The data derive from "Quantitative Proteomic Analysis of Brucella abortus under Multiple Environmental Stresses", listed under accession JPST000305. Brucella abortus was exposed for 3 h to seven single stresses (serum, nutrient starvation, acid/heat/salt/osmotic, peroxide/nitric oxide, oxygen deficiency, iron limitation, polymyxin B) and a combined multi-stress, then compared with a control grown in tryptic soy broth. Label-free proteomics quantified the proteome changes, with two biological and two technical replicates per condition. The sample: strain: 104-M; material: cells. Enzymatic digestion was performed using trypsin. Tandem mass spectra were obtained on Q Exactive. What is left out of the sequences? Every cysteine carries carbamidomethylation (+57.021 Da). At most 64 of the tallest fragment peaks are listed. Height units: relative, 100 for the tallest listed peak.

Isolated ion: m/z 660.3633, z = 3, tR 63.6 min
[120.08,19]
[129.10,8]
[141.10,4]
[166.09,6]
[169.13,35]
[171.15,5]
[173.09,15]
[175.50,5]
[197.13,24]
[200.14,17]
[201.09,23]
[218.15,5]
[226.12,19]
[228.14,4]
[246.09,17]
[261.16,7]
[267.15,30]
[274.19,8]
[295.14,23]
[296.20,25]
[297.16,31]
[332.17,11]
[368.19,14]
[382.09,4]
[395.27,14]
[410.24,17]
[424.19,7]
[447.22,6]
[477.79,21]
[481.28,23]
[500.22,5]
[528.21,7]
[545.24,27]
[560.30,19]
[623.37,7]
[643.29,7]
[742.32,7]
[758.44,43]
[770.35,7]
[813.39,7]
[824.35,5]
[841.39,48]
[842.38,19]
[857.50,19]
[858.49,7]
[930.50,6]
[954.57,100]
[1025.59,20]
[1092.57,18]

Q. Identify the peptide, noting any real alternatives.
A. AEMNVPAGAIAPVVVLDANK
Chance of being right: 99%

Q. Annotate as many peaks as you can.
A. 129.10 is y1-H2O, 173.09 is a2, 197.13 is VP internal, 201.09 is b2, 226.12 is PAG internal, 246.09 is MN internal, 261.16 is y2, 296.20 is PVV internal, 297.16 is PAGA internal, 395.27 is PVVV internal, 410.24 is PAGAI internal, 447.22 is y4, 477.79 is y9^2+, 481.28 is PAGAIA internal, 528.21 is b5-NH3, 545.24 is b5, 560.30 is y5, 758.44 is y7, 770.35 is b8, 813.39 is a9, 824.35 is b9-NH3, 841.39 is b9, 857.50 is y8, 954.57 is y9, 1025.59 is y10

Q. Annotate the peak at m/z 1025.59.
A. The peak at m/z 1025.59 comes from y10, that is, the last 10 residues (APVVVLDANK), charge 1+.

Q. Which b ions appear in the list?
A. b2, b5, b8 and b9.